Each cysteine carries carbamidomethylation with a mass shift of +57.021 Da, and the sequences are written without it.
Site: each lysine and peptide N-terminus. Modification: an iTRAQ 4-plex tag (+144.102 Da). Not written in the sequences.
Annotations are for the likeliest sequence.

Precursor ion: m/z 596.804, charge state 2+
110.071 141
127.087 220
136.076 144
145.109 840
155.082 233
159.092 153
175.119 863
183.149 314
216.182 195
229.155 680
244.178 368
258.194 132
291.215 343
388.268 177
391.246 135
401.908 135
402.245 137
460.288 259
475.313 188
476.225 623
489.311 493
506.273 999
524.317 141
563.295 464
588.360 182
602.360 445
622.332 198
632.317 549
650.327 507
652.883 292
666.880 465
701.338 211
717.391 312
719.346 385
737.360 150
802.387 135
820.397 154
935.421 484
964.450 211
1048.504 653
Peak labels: 175.119 (y1), 145.109 (cleaved tag), 476.225 (y3), 935.421 (y8), 602.360 (b5), 717.391 (b6), 159.092 (Imm-W), 402.245 (b3), 258.194 (b1)
Candidate: LGSSLDWDR - 0.99
Elemental formula: C49[13C]3H81N14[15N]O17
Theoretical neutral mass: 1191.6006 Da
Explained intensity: 29%
Bonds covered: 5 of 8
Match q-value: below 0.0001
Measured neutral mass: 1191.593 Da
Residues the ladder does not order: G2-S3, S4-L5, W7-D8

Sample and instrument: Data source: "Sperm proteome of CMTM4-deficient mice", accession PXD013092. Organism of origin: Mus musculus. Recorded for this sample: material: sperm; itraq mix: Cmtm4 knockout and wild type. Proteolysis: trypsin. Acquired on Q Exactive.